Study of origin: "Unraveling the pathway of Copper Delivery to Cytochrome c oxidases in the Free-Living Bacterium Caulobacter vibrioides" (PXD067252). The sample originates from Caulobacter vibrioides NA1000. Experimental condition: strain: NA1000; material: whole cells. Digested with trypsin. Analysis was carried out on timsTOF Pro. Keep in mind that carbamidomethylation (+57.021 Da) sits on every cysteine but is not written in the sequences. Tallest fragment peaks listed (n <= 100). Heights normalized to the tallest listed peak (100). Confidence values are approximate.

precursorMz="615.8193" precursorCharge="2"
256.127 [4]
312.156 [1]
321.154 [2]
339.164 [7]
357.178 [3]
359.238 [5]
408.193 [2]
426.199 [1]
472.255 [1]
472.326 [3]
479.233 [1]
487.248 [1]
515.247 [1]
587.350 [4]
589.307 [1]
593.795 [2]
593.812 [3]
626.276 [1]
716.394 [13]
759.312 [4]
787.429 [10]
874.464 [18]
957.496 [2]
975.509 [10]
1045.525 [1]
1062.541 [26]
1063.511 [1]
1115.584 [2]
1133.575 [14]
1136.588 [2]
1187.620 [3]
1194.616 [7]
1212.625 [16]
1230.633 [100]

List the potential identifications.
PASTSAEDILAR
Confidence: very strong, 99%

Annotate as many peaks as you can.
256.127 (b3) | 339.164 (b4-18) | 357.178 (b4) | 359.238 (y3) | 426.199 (b5-18) | 472.326 (y4) | 487.248 (a6) | 515.247 (b6) | 587.350 (y5) | 626.276 (b7-18) | 716.394 (y6) | 759.312 (b8) | 787.429 (y7) | 874.464 (y8) | 957.496 (y9-18) | 975.509 (y9) | 1045.525 (y10-17) | 1062.541 (y10) | 1115.584 (y11-18) | 1133.575 (y11) | 1230.633 (parent)

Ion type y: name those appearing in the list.
y3, y4, y5, y6, y7, y8, y9, y10 and y11.

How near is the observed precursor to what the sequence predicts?
The calculated value is m/z 615.8199, and the resulting error is -0.9 ppm.